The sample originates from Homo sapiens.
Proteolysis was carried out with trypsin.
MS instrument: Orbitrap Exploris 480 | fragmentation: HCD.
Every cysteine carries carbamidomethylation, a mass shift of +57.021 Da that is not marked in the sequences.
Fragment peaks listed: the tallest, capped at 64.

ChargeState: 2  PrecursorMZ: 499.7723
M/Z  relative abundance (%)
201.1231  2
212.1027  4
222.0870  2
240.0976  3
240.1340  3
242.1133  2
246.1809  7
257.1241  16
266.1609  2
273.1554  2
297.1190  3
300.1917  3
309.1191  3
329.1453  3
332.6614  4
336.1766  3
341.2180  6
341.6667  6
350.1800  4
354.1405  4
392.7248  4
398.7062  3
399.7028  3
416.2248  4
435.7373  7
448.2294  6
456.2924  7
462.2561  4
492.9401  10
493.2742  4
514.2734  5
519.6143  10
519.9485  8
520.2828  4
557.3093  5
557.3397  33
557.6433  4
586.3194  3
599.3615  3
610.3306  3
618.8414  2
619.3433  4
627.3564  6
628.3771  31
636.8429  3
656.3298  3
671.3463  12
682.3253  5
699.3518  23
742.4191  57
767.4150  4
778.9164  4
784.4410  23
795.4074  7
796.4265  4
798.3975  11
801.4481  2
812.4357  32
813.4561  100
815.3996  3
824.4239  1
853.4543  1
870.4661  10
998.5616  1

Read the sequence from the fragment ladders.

For precursor m/z 499.7723 and charge 2+: neutral mass 997.530 Da.

y series | from C-terminus | start H2O + H+ (19.018):
y(n) 300.1917: +281.1739 = residues left unassigned
y(n) 456.2924: +156.1007 = R
y(n) 557.3397: +101.0473 = T
y(n) 628.3771: +71.0374 = A
y(n) 742.4191: +114.0420 = N
y(n) 813.4561: +71.0370 = A
Gap between the last y ion and the whole peptide (MH+): 185.08 = a mass that would fit A + N, or G + Q

Reading the b ions from the N-terminus, with a proton (1.007) as the start:
b(n) 257.1241: +256.1168 = maybe Q + Q
b(n) 699.3518: +442.2277 = residues left unassigned
b(n) 812.4357: +113.0839 = L/I
What remains between the final b ion and the whole peptide (MH+, less water)? 168.09 = a mass that would fit A + P

What the steps support is (185.08 Da)ANATRL(168.09 Da); they leave the rest open. Leu and Ile weigh the same, so both are written L.

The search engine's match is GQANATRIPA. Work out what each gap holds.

185.08: GQ, 185.080 by calculation
168.09: PA, 168.090 by calculation
The peptide's calculated mass is 997.530 Da.

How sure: 99%
Annotated peaks:
240.0976,b3-NH3
257.1241,b3
300.1917,y3
341.6667,b7-NH3++
350.1800,b7++
354.1405,b4-NH3
456.2924,y4
462.2561,y9-H2O++
557.3397,y5
628.3771,y6
682.3253,b7-NH3
699.3518,b7
742.4191,y7
784.4410,a8
795.4074,b8-NH3
796.4265,y8-NH3
812.4357,b8
813.4561,y8